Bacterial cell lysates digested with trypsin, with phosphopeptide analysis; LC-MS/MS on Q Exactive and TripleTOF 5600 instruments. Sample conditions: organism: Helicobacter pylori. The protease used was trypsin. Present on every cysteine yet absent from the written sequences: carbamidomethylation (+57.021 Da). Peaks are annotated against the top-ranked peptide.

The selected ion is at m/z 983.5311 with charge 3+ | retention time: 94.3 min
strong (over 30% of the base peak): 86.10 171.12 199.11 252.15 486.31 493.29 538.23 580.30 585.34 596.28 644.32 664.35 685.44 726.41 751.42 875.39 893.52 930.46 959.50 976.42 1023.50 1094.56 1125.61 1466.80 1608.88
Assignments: b2+ = 171.12, y6+ = 685.44, y8+ = 893.52, y10+ = 1125.61, y13+ = 1466.80, y15+ = 1608.88
Assignment: GIVVM(ox)NIPTANTIAAVELTMAHLINAVR [about even, 60%]
Precursor neutral mass: 2947.571 Da